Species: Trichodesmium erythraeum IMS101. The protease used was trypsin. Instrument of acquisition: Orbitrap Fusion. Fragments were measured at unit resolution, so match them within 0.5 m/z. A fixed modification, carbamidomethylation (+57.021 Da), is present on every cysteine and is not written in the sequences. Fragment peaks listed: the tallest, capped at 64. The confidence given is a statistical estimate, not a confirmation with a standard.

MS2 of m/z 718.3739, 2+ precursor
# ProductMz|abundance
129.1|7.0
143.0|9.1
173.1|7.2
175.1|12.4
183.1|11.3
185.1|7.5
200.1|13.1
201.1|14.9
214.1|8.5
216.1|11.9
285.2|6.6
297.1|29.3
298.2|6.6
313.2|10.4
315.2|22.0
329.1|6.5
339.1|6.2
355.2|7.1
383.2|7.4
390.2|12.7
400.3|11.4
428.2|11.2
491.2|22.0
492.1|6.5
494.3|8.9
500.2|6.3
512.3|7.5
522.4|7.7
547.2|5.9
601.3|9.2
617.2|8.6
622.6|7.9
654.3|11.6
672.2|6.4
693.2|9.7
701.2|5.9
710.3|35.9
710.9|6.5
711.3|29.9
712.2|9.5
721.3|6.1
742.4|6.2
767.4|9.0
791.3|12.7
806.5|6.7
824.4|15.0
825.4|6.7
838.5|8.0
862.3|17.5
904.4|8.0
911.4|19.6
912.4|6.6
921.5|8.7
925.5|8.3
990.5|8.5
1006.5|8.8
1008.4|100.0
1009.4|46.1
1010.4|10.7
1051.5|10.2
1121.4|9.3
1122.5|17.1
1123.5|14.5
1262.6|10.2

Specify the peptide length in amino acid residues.
Residues: 14.

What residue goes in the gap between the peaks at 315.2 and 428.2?
Between the peaks lies a gap of 113.0, matching leucine or isoleucine (L/I), for which the residue mass is 113.1.

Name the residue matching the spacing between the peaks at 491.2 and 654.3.
The spacing comes out at 163.1. That corresponds to tyrosine (Y), residue mass 163.1.

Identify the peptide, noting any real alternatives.
VTNLPSIGYTAGDK
ID confidence: 99%
Other candidates: none found

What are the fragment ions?
y1-H2O+: 129.1
a2+: 173.1
b2-H2O+: 183.1
b2+: 201.1
b3-H2O+: 297.1
b3+: 315.2
y4+: 390.2
a4+: 400.3
b4+: 428.2
y5+: 491.2
y5+ iso1: 492.1
y6+: 654.3
y7-H2O+: 693.2
prec-NH3++: 710.3
y7+: 711.3
y7+ iso1: 712.2
y8-H2O+: 806.5
y8+: 824.4
y8+ iso1: 825.4
y9+: 911.4
y9+ iso1: 912.4
y10-H2O+: 990.5
y10+: 1008.4
y10+ iso1: 1009.4
y11+: 1121.4

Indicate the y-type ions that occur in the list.
y4, y5, y6, y7, y8, y9, y10 and y11.